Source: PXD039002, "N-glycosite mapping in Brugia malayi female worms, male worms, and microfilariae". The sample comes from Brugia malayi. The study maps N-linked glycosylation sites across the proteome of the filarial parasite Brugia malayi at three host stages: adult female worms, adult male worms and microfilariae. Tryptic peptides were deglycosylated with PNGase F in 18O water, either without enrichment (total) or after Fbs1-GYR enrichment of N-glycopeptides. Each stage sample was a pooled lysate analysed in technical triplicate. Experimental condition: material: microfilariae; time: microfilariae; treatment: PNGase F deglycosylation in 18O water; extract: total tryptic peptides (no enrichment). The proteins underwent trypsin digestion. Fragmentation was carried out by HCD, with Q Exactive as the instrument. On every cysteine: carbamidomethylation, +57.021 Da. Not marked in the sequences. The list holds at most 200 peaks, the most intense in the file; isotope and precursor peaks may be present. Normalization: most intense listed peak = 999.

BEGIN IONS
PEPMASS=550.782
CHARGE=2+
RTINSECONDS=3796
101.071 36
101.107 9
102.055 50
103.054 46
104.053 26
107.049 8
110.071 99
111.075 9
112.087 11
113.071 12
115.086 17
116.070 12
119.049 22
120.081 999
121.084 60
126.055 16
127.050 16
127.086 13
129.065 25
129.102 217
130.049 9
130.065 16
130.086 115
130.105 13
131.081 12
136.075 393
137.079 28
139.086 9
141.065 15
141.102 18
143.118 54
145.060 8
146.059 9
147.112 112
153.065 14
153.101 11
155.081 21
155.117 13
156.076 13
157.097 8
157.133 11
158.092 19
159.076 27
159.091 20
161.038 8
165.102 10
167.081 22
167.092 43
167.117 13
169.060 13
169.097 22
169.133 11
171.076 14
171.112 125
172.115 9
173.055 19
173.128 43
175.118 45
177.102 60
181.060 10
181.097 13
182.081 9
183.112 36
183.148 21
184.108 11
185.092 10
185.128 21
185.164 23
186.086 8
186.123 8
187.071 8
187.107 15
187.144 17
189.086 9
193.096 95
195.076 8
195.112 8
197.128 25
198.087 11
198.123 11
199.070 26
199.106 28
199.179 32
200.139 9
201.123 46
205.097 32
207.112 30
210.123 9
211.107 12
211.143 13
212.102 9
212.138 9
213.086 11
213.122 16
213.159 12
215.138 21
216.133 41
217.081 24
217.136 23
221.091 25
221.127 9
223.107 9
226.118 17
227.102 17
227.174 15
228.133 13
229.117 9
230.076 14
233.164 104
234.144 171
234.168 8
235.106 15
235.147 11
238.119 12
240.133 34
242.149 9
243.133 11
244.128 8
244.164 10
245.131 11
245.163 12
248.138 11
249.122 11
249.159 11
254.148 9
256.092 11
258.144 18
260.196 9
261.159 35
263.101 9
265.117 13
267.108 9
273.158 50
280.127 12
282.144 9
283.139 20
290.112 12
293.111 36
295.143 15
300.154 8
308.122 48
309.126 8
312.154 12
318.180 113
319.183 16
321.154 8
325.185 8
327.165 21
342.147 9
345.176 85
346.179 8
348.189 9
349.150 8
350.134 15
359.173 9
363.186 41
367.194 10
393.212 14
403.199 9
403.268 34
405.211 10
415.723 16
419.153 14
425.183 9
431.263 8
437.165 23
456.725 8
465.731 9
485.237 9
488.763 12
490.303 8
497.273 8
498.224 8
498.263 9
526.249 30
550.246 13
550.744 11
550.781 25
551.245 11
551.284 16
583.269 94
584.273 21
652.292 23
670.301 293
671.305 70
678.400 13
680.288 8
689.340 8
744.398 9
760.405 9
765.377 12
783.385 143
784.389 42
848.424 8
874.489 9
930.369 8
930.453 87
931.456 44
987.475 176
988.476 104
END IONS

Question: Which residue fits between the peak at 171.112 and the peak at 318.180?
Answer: Spacing 147.068 -> phenylalanine (F), residue mass 147.068.

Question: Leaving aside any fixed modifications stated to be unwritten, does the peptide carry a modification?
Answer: None to report.

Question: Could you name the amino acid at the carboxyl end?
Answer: Lysine, K.

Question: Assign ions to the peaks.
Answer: y1 +K 147.11 | y2 +S 234.14 | y3 +E 363.19 | y4 +Y 526.25 | y5 +G 583.27 | y6 +S 670.30 | y7 +L 783.39 | y8 +F 930.45 | y8++ 465.73 | y9 +G 987.48 | b2 +IG 171.11 | b3 +F 318.18 | b4 +L 431.26 | y1-H2O 129.10 | y1-NH3 130.09 | y2-H2O 216.13 | y3-H2O 345.18 | y6-H2O 652.29 | y7-H2O 765.38 | y8-H2O++ 456.73 | y9-H2O++ 485.24 | b2-H2O 153.10 | a2 143.12 | a4 403.27 | p++ 550.78 | SG-H2O internal 127.05 | SG internal 145.06 | LS-CO internal 173.13 | GF-CO internal 177.10 | LS-H2O internal 183.11 | ES-CO internal 189.09 | GY-CO internal 193.10 | ES-H2O internal 199.07 | LS internal 201.12 | GF internal 205.10 | ES internal 217.08 | GY internal 221.09 | FL-CO internal 233.16 | LSG-H2O internal 240.13 | LSG internal 258.14 | FL internal 261.16 | YE-CO internal 265.12 | SGY-H2O internal 290.11 | YE internal 293.11 | SGY internal 308.12 | FLS internal 348.19 | GYE internal 350.13 | GFLS internal 405.21 | SGYE internal 437.17 | K immonium 101.11 | E immonium 102.06 | F immonium 120.08 | Y immonium 136.08 | F immonium isotope 121.08 | Y immonium isotope 137.08 | b2 isotope 172.12 | FL-CO internal isotope 234.17 | y2 isotope 235.15 | SGY internal isotope 309.13 | b3 isotope 319.18 | y3-H2O isotope 346.18 | p++ isotope 551.28 | y5 isotope 584.27 | y6 isotope 671.31 | y7 isotope 784.39 | y8 isotope 931.46 | y9 isotope 988.48

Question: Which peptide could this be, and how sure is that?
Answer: IGFLSGYESK (high, 90%)

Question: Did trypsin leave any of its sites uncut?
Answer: Zero missed sites.

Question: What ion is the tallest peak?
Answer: The m/z 120.081 peak is F immonium, meaning the immonium ion of phenylalanine.